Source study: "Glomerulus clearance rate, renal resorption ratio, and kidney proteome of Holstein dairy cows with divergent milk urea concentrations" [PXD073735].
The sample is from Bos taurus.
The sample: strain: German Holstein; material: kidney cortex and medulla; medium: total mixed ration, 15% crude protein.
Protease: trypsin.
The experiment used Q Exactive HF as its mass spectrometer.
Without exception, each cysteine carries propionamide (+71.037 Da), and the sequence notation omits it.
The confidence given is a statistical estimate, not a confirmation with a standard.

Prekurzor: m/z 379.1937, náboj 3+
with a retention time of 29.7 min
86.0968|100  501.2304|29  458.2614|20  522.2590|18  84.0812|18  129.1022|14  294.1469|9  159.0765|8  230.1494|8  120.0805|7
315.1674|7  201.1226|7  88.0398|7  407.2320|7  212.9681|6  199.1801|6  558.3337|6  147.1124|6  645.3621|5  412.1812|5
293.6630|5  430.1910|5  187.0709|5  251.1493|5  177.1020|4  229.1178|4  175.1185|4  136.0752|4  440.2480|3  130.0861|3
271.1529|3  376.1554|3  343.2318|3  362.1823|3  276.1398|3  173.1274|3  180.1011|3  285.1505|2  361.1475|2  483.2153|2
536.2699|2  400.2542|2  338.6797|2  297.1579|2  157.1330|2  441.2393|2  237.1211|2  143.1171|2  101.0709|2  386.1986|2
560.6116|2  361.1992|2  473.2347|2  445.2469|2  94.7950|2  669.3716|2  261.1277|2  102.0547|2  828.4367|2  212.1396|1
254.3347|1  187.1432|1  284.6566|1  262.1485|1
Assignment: DAKDAIDLM(+15.99)K (confidence 0.99)
Chemical formula: C47H82N12O18S
Precursor error: +0.2 ppm
Bond coverage: 8 of 9
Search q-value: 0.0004
Taxon: Bos taurus
Observed mass: 1134.559 Da
Order taken from the database: D1-A2
Fragment assignments: L/I immonium at 86.10, b5 at 501.23, y4-CH4SO at 458.26, y4 at 522.26, K-NH3 immonium at 84.08, y1-H2O at 129.10, y2 at 294.15, a2 at 159.08, y2-CH4SO at 230.15, b3 at 315.17, int. ID-CO at 201.12, a1 at 88.04, y3 at 407.23, y1 at 147.11, b4-H2O at 412.18, b4 at 430.19, b2 at 187.07, int. ID at 229.12, y1-NH3 at 130.09, int. DLM(+15.99) at 376.16, y3-CH4SO at 343.23, y2-H2O at 276.14, b5-H2O at 483.22, b3-H2O at 297.16, a5 at 473.23, int. LM(+15.99) at 261.13